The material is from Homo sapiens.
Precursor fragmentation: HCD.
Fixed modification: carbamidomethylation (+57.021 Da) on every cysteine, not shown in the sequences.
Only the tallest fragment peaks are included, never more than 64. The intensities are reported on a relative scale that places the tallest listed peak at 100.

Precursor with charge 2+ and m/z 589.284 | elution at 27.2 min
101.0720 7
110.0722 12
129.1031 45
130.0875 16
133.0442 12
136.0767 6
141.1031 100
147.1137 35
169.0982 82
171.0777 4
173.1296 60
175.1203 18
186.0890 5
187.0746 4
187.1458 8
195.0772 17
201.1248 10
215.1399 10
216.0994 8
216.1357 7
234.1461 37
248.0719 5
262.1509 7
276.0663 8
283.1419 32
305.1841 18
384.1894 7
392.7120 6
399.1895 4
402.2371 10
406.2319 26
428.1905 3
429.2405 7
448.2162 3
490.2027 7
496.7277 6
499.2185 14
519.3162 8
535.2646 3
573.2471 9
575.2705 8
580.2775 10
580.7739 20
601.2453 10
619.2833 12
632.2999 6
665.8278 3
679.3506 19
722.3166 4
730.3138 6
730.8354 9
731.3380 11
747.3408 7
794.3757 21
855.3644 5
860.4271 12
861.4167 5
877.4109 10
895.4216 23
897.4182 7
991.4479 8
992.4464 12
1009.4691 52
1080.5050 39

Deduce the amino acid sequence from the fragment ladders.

The 2+ precursor at m/z 589.284 corresponds to a neutral mass of 1176.553 Da.

From a start of water plus a proton (19.018), the y ions read from the C-terminal end:
y1 147.1137: +128.0959 = K
y2 234.1461: +87.0324 = S
y3 305.1841: +71.0380 = A
y4 406.2319: +101.0478 = T
y5 519.3162: +113.0843 = L/I
y6 679.3506: +160.0344 = C(+57.02)
y7 794.3757: +115.0251 = a mass that would fit D
y8 895.4216: +101.0459 = T
y9 1009.4691: +114.0475 = N
y10 1080.5050: +71.0359 = A
Subtract the last y ion from the whole peptide (MH+): 97.06 = P

b-ion ladder, read starting at the N-terminus, from a single proton (1.007):
b2 169.0982: +168.0909 = perhaps A + P (order unknown)
b3 283.1419: +114.0437 = N
b4 384.1894: +101.0475 = T
b5 499.2185: +115.0291 = a mass that would fit D

Combined: PANT{115.0291}CLTASK. These steps give only the mass of each gap. Each L may be isoleucine.

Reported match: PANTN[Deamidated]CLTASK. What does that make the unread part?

- N[Deamidated]: calculated 115.027, observed 115.0291
Whole peptide: calculated 1176.544 Da, measured 1176.553.

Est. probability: 99%
Peak annotations: [(147.11, "y1"), (234.15, "y2"), (305.18, "y3"), (406.23, "y4"), (519.32, "y5"), (679.35, "y6"), (794.38, "y7"), (895.42, "y8"), (448.22, "y8++"), (1009.47, "y9"), (1080.51, "y10"), (169.10, "b2"), (283.14, "b3"), (384.19, "b4"), (499.22, "b5"), (129.10, "y1-H2O"), (130.09, "y1-NH3"), (216.14, "y2-H2O"), (877.41, "y8-H2O"), (992.45, "y9-NH3"), (496.73, "y9-NH3++"), (855.36, "b8-H2O"), (141.10, "a2"), (580.28, "precursor-H2O++"), (580.77, "precursor-NH3++"), (186.09, "internal-AN"), (187.15, "internal-LT-CO"), (215.14, "internal-LT"), (216.10, "internal-NT"), (248.07, "internal-N[Deamidated]C-CO"), (276.07, "internal-N[Deamidated]C"), (490.20, "internal-TN[Deamidated]CL"), (133.04, "immonium C(cam)")]